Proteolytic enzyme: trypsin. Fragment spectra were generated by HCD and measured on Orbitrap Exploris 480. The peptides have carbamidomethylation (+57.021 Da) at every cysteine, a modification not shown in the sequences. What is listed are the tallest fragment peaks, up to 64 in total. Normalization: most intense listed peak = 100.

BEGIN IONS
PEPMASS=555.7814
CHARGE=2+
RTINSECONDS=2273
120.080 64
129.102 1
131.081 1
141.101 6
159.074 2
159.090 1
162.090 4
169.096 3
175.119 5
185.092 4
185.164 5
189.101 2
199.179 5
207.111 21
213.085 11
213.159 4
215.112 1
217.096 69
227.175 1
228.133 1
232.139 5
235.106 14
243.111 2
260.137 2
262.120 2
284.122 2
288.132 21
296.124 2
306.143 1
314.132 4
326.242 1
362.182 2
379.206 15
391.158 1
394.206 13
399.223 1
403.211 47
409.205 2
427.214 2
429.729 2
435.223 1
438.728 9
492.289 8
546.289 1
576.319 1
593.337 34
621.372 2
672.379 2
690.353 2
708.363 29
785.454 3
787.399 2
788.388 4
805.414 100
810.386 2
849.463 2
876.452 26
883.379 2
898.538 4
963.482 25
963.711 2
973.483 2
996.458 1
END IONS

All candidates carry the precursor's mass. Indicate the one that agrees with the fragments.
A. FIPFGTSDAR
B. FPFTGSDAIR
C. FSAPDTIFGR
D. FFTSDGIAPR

Answer: C, FSAPDTIFGR.

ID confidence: firm
Explained peaks: 120.080 F immonium, 131.081 internal SA-CO, 141.101 internal AP-CO, 159.074 internal SA, 169.096 internal AP, 175.119 y1, 185.092 internal PD-CO, 207.111 a2, 213.085 internal PD, 215.112 y2-NH3, 217.096 b2-H2O, 232.139 y2, 235.106 b2, 284.122 internal APD, 288.132 b3-H2O, 296.124 internal PDT-H2O, 306.143 b3, 314.132 internal PDT, 362.182 y3-NH3, 379.206 y3, 394.206 y7-H2O++, 403.211 y7++, 427.214 internal PDTI, 438.728 y8++, 492.289 y4, 593.337 y5, 690.353 y6-H2O, 708.363 y6, 787.399 y7-H2O, 788.388 y7-NH3, 805.414 y7, 876.452 y8, 963.482 y9